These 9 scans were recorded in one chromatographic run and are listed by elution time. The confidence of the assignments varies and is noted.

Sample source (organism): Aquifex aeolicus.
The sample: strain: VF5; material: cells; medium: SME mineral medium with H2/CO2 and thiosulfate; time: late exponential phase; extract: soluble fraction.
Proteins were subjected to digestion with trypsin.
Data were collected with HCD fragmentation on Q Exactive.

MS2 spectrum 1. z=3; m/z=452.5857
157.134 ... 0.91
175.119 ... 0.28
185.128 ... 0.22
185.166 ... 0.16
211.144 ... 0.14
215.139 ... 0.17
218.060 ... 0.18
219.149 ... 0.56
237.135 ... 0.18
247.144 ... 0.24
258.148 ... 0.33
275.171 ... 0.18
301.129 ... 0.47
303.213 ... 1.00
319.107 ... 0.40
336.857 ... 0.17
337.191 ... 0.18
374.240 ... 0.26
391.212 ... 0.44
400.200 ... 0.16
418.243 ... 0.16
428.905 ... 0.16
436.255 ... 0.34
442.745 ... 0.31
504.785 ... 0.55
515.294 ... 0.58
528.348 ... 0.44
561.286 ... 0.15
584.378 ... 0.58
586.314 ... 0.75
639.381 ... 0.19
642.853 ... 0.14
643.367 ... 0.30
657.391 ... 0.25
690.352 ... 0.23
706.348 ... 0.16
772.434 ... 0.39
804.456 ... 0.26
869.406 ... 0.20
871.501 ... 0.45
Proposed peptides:
#1 ALYHVEKPDKR	almost certain, 99%
Mods: none; Chemical formula: C61H98N18O17
Ions assigned:
ion	m/z
y1	175.12
y2	303.21
y3	418.24
y4	515.29
y4++	258.15
y6	772.43
y7	871.50
y7++	436.26
y8++	504.79
y8+++	336.86
y9++	586.31
y9+++	391.21
y10++	642.85
y10+++	428.91
b2	185.13
a2	157.13
int(HV)	237.14
int(YH)	301.13
int(YHV)	400.20
y8+++ 13C	337.19

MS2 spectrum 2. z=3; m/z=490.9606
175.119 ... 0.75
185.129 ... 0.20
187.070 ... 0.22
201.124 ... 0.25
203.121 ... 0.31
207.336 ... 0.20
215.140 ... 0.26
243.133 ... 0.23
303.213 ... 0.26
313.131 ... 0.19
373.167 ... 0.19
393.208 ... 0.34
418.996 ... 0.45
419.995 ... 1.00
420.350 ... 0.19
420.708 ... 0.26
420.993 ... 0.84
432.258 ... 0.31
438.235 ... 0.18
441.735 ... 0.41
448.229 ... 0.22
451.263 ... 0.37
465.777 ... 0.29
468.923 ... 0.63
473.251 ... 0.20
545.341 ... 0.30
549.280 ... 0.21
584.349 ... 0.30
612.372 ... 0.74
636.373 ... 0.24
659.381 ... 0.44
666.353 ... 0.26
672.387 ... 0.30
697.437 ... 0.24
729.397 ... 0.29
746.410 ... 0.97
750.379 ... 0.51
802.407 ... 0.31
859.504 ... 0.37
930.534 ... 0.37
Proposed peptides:
#1 KALEVALSNIEKR	almost certain, 99%
Mods: none; Chemical formula: C64H115N19O20
Ions assigned:
ion	m/z
y1	175.12
y2	303.21
y3	432.26
y4	545.34
y5	659.38
y6	746.41
y7	859.50
y8	930.53
y8++	465.78
y11++	636.37
b6	612.37
y6-NH3	729.40

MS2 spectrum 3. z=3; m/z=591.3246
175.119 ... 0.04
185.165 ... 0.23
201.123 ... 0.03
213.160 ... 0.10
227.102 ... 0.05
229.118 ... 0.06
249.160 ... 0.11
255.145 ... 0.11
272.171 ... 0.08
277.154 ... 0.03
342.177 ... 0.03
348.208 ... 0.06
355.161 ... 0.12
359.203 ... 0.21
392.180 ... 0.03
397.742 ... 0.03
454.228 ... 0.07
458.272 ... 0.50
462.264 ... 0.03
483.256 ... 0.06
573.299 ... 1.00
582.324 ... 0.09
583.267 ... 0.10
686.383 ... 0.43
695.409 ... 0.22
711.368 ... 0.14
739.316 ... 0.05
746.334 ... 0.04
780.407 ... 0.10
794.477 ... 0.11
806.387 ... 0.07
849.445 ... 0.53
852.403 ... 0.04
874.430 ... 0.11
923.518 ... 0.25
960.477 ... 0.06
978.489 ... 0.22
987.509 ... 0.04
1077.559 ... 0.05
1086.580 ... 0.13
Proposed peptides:
#1 LVKPEQVEYIDVSPR	almost certain, 99%
Mods: none; Chemical formula: C80H130N20O25
Ions assigned:
ion	m/z
y1	175.12
y2	272.17
y3	359.20
y4	458.27
y5	573.30
y6	686.38
y7	849.45
y8	978.49
y9	1077.56
y13++	780.41
b2	213.16
b6	695.41
b6++	348.21
b7	794.48
b7++	397.74
b8	923.52
b8++	462.26
b9	1086.58
y2-NH3	255.15
y3-NH3	342.18
y8-H2O	960.48
a2	185.17
int(VE-CO)	201.12
int(PE)	227.10
int(VE)	229.12
int(YI-CO)	249.16
int(YI)	277.15
int(PEQ)	355.16
int(VEY)	392.18
int(PEQV)	454.23
int(KPEQ)	483.26
int(PEQVEY)	746.33

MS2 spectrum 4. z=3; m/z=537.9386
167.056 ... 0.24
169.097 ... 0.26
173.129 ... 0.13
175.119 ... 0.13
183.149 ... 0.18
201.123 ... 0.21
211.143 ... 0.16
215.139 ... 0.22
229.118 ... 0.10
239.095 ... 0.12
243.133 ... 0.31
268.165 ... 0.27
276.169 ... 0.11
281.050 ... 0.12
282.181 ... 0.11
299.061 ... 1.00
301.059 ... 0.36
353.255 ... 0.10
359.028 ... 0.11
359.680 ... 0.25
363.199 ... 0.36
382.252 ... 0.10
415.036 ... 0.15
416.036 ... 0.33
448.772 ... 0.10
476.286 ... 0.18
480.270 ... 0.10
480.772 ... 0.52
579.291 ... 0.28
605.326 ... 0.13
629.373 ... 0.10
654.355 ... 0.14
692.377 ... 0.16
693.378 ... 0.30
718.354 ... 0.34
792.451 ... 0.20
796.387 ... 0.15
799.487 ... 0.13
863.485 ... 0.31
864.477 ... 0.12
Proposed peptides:
#1 FKLEYDPNELSTR	highly likely, 90%
Mods: none; Chemical formula: C72H110N18O24
Ions assigned:
ion	m/z
y1	175.12
y3	363.20
y4	476.29
y5	605.33
b2	276.17
b6	796.39

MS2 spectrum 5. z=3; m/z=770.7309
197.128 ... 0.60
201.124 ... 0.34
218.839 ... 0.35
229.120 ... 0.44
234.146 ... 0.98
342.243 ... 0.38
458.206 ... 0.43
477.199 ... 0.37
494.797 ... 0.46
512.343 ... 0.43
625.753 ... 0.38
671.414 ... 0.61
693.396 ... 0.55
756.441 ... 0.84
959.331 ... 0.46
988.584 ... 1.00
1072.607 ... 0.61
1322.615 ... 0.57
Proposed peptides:
#1 VEEYRELC[Carbamidomethyl]DKPVVVGFGVSK	about even, 60%
Ions assigned:
ion	m/z
y2	234.15
y7	693.40
y10	988.58
y10++	494.80
b2	229.12
b10	1322.62
a2	201.12
int(PV)	197.13

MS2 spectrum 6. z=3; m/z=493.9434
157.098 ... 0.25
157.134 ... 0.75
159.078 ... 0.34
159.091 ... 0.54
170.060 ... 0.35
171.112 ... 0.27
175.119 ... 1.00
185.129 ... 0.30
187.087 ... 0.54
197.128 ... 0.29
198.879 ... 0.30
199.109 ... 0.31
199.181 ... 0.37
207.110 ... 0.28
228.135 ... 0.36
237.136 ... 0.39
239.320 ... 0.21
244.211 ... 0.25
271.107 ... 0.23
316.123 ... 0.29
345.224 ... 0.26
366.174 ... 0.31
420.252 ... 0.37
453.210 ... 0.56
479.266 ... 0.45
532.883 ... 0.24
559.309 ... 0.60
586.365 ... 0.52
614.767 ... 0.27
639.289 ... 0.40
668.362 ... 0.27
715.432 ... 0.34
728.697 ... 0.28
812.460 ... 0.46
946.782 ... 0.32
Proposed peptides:
#1 VQIPTEPEQIGIR	highly likely, 90%
Mods: none; Chemical formula: C65H110N18O21
Ions assigned:
ion	m/z
y1	175.12
y3	345.22
y5	586.37
y7	812.46
b2	228.14
b6	668.36

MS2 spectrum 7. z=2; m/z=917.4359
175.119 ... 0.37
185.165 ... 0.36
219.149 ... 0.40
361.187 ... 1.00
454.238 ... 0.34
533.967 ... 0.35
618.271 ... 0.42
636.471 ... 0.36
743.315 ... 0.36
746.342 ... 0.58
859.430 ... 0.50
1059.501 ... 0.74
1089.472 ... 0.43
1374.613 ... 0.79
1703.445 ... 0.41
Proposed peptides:
#1 FVNVDAEEALQEANER	highly likely, 90%
Mods: none; Chemical formula: C77H120N22O30
Ions assigned:
ion	m/z
y1	175.12
y6	746.34
y7	859.43
y9	1059.50
y12	1374.61
b3	361.19
a2	219.15

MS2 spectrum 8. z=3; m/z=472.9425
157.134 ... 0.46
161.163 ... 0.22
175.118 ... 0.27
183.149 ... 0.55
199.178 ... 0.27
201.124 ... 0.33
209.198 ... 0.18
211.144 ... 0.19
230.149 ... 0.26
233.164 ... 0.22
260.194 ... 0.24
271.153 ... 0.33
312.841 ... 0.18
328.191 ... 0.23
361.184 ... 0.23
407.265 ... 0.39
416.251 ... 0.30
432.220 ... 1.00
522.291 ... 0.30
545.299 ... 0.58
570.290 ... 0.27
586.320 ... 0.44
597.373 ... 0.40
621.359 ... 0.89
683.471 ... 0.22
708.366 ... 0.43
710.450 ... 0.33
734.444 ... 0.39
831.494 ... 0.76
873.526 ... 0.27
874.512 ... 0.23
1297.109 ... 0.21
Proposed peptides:
#1 TKENIPIVDFLK	almost certain, 99%
Mods: none; Chemical formula: C66H109N15O19
Ions assigned:
ion	m/z
y2	260.19
y3	407.27
y4	522.29
y5	621.36
y6	734.44
y7	831.49
y7++	416.25
b2	230.15
b5	586.32

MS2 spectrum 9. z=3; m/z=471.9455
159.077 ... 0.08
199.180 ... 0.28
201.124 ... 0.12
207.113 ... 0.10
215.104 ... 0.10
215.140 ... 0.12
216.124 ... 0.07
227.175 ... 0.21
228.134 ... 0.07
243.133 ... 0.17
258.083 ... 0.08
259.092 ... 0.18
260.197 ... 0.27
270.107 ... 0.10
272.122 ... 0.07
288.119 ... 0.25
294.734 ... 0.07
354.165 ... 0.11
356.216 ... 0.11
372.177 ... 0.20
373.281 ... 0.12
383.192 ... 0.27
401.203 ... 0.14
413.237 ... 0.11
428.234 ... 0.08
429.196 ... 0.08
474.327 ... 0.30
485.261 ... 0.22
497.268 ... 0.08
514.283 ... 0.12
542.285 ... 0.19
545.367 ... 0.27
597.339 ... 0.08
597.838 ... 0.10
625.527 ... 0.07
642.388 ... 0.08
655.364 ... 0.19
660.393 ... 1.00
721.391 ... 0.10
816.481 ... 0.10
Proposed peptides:
#1 ILEELGVDATILK	almost certain, 99%
Mods: none; Chemical formula: C64H112N14O21
Ions assigned:
ion	m/z
y2	260.20
y3	373.28
y4	474.33
y5	545.37
y6	660.39
y8	816.48
b2	227.18
b3	356.22
b4	485.26
b6	655.36
y6-H2O	642.39
a2	199.18
int(VD)	215.10
int(TI)	215.14
int(LE)	243.13
int(EE)	259.09
int(DAT-H2O)	270.11
int(GVD)	272.12
int(DAT)	288.12
int(LEE-H2O)	354.17
int(LEE)	372.18
int(DATI)	401.20
int(EELG)	429.20